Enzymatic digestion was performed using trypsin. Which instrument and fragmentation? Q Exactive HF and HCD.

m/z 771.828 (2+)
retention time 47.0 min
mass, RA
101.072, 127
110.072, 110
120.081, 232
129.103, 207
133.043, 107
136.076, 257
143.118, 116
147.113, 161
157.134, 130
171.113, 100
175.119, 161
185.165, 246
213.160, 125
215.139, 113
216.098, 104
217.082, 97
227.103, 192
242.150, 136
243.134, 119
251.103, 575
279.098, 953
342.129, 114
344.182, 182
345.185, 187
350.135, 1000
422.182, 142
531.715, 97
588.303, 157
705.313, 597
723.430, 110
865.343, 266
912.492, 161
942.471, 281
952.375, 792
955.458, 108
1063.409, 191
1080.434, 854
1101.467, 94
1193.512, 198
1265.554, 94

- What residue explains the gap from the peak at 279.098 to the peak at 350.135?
  The gap equals 71.037 and corresponds to alanine (A), which has a residue mass of 71.037.

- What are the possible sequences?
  {"DYAIQSC[Carbamidomethyl]PWSC[Carbamidomethyl]R": "confident"}

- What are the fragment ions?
  101.072	Q immonium
133.043	C(cam) immonium
136.076	Y immonium
175.119	y1
216.098	int. QS
242.150	int. IQ
251.103	a2
279.098	b2
350.135	b3
422.182	y3
531.715	y8-H2O++
705.313	y5
865.343	y6
952.375	y7
1063.409	y8-NH3
1080.434	y8
1193.512	y9

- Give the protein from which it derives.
  Uncharacterized protein LOC116291117 (LOC116291117, A0A6P8HCD2, Actinia tenebrosa), residues 254 to 265.

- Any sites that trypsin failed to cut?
  No.

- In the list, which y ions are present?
  y1, y3, y5, y6, y7, y8 and y9.

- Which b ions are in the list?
  b2 and b3.